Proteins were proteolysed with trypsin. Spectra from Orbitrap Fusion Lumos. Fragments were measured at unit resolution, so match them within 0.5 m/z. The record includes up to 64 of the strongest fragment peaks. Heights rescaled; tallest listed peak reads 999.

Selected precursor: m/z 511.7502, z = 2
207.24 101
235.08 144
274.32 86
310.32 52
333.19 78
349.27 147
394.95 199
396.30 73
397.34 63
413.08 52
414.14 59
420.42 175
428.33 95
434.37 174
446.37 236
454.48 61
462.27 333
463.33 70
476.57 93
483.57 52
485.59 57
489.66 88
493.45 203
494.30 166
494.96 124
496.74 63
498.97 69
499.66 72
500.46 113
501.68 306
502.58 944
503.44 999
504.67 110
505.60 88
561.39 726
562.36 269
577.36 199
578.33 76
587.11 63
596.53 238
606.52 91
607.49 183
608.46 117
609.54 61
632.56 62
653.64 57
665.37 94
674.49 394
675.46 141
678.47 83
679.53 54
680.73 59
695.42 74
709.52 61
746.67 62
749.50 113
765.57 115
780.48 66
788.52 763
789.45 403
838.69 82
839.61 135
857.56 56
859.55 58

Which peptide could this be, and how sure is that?
1. AYNIDGDVR, secure, 99%

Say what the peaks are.
- a2, 207.24
- b2, 235.08
- y2, 274.32
- b3, 349.27
- y7 2+, 394.95
- y4-H2O, 428.33
- a4, 434.37
- y4, 446.37
- b4, 462.27
- b4 M+1, 463.33
- y8 2+, 476.57
- parent-H2O 2+, 502.58
- y5, 561.39
- y5 M+1, 562.36
- b5, 577.36
- b5 M+1, 578.33
- y6, 674.49
- y6 M+1, 675.46
- b7, 749.50
- y7, 788.52
- y7 M+1, 789.45

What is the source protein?
Alpha-1,3-mannosyl-glycoprotein 2-beta-N-acetylglucosaminyltransferase (GntI, D8S8W9), residues 364 to 372.